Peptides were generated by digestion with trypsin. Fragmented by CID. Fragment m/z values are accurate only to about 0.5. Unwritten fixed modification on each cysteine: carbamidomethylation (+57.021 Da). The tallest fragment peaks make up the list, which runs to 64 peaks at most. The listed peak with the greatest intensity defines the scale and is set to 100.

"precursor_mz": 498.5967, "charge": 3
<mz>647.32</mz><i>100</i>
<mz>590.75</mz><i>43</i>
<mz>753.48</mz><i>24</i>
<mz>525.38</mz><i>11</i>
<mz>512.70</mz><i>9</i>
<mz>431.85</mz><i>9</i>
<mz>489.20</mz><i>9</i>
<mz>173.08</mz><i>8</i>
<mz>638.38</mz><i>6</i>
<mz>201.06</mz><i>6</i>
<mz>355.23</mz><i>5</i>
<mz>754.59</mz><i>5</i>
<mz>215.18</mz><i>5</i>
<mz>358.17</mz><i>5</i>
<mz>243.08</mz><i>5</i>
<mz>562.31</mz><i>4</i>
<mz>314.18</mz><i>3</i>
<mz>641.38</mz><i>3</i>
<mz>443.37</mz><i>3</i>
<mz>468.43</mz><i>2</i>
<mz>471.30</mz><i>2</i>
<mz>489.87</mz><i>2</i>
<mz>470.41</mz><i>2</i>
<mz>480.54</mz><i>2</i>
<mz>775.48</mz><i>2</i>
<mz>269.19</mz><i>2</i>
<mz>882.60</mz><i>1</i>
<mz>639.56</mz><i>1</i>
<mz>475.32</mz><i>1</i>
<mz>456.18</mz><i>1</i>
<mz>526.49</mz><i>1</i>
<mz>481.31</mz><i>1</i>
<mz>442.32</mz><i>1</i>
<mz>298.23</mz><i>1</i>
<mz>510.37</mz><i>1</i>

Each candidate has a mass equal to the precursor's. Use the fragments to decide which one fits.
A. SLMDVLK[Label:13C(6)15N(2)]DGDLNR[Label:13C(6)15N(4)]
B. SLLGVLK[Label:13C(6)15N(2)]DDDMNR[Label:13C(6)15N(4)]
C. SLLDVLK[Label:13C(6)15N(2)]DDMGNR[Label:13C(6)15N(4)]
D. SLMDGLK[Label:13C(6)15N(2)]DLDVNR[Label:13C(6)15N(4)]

The answer is B. Totals of matched b and y ions: 3 for A, 11 for B, 5 for C and 3 for D.

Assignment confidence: 0.99
Interpreted peaks: 647.32 is y_11(2+) | 590.75 is y_10(2+) | 512.70 is y_8(2+) | 173.08 is a_2 | 638.38 is y_11-18(2+) | 201.06 is b_2 | 562.31 is y_9(2+) | 314.18 is b_3 | 470.41 is b_5